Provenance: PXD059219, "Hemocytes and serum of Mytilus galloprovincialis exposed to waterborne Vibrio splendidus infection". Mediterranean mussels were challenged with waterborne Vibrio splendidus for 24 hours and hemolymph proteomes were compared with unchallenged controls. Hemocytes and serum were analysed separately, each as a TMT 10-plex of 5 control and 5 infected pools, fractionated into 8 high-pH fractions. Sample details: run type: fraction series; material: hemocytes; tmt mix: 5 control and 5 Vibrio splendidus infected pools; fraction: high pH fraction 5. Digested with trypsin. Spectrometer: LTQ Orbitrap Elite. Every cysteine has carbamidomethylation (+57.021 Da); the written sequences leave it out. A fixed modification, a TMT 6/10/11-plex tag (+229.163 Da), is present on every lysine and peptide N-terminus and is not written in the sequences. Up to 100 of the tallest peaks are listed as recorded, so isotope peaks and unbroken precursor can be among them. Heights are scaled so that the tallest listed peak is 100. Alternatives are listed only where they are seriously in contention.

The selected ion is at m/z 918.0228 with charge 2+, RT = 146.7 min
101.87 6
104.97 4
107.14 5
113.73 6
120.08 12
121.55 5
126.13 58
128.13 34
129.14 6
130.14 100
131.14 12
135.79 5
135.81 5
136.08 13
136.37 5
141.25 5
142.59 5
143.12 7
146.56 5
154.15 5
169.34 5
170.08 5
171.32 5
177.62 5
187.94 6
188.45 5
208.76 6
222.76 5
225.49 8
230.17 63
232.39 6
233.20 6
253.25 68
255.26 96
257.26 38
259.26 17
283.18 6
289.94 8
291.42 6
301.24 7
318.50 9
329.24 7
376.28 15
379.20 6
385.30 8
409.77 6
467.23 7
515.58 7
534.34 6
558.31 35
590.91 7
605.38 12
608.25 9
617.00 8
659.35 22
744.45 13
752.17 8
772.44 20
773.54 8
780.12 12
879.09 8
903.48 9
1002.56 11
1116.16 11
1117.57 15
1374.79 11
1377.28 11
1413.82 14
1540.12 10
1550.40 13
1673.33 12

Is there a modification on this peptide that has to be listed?
The answer is no.

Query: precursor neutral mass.
1834.031 Da, where the mass equals 2 times (m/z − 1.00728).

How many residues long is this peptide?
Length: 13 residues.

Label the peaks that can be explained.
reporter ion = 126.13, reporter ion = 128.13, reporter ion = 129.14, reporter ion = 130.14, reporter ion = 131.14, cleaved tag = 230.17, a1 = 301.24, b1 = 329.24, y1 = 376.28, y3 = 534.34, b3 = 558.31, y4 = 605.38, b4 = 659.35, a5 = 744.45, b5 = 772.44, b6 = 903.48, b7 = 1002.56, b8 = 1117.57

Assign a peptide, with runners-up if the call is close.
#1 VNDTIMVDIATGK (almost certain)

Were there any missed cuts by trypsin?
Count: 0.

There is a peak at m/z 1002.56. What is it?
The peak at m/z 1002.56 is assigned to b7, which represents the first 7 residues (VNDTIMV), charge 1+.

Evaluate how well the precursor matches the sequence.
The computed m/z is 918.0211; the error is therefore +1.9 ppm.

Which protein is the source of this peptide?
40S ribosomal protein S4 (MGAL_10B081526, A0A8B6FLH7), residues 173 to 185.